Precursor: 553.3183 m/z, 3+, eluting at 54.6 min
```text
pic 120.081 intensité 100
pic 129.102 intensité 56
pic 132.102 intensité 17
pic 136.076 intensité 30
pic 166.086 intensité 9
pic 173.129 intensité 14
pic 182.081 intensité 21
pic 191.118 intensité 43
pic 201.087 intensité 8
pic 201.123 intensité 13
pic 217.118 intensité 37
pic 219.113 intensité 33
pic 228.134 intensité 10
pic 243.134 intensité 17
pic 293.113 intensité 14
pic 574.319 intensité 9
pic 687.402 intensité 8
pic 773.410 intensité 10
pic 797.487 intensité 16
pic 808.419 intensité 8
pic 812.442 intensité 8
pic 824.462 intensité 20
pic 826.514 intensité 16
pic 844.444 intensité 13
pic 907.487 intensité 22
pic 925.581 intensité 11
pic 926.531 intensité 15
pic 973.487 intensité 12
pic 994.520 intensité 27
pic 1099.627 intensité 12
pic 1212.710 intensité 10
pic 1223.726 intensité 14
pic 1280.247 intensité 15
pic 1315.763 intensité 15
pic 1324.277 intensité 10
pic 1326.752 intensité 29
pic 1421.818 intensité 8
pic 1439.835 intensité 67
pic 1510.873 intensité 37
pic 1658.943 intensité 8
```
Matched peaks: 217.118 [y2+ +PT] | 574.319 [y6+] | 687.402 [y7+ +L] | 824.462 [y8+ +H] | 1099.627 [y10+ +FK] | 1212.710 [y11+ +L] | 1326.752 [y12+ +N] | 1439.835 [y13+ +L] | 1510.873 [y14+ +A] | 219.113 [b2+ +FA] | 1421.818 [y13-H2O+] | 191.118 [a2+] | 228.134 [int. LN] | 120.081 [immonium F]
Proposed sequence: FALNLFKHLAKASPT (0.99)
Chemical formula: C79H124N20O19 | Intensity explained: 50% | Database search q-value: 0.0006 | Protein match: Plasminogen activator inhibitor 2 (SERPINB2, P05120) | Organism: Homo sapiens | Neutral mass: 1656.933 Da
Probably mixed in: ISVERVIEY, 2+, precursor 554.31. Ions: 182.081 [y1+] | 201.123 [b2+] | 797.487 [b7+] | 808.419 [y6+] | 907.487 [y7+] | 926.531 [b8+] | 994.520 [y8+]

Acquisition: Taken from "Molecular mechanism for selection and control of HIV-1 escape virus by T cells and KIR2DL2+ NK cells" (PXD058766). The study's record names Homo sapiens and Human immunodeficiency virus 1. Protease treatment was omitted before the peptides were measured. The instrument was Q Exactive HF.